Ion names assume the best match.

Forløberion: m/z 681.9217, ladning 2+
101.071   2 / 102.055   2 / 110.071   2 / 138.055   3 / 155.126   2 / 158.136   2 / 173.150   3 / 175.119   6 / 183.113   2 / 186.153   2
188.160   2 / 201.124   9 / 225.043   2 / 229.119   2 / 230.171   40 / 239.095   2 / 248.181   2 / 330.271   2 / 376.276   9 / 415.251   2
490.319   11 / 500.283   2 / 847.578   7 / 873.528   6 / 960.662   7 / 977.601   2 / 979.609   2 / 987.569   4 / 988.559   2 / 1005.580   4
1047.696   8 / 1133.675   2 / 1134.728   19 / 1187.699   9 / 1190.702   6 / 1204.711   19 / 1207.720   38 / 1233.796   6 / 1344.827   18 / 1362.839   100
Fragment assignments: 102.055 a1+, 201.124 a2+, 229.119 b2+, 230.171 intact tag, 376.276 y1+, 490.319 y2+, 847.578 y3+, 873.528 b6+, 960.662 y4+, 987.569 b7+, 1047.696 y5+, 1134.728 y6+, 1233.796 y7+, 1362.839 precursor+
Interpretation: EVSSLK[TMT6plex]NK[TMT6plex] - 0.99
PTMs: a TMT 6/10/11-plex tag on K6 and a TMT 6/10/11-plex tag on K8 | Formula: C54[13C]8H109N13[15N]2O18 | Calculated monoisotopic mass: 1361.8284 Da | Mass error: +0.3 ppm | Share of listed intensity explained: 62% | Protein match: Myosin-9 (MYH9, P35579) | Protein's organism: Homo sapiens | Residues whose order the peaks leave open: none

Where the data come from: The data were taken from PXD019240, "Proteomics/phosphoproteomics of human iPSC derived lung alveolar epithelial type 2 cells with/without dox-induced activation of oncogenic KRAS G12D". Sample species: Homo sapiens. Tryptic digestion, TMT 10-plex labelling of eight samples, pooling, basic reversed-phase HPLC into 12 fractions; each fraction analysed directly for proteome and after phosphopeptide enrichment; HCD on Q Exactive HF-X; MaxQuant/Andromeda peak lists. The sample: strain: iPSC line with NKX2-1 GFP and SFTPC tdTomato reporters; material: iPSC-derived alveolar epithelial type 2 cells; genotype: doxycycline-inducible KRAS G12D in AAVS1; extract: whole proteome; tmt mix: doxycycline vs vehicle. The proteins were cleaved with trypsin. Note that the instrument was Q Exactive HF-X. Processing: isotope clusters collapsed and converted to charge 1; other peaks left as measured.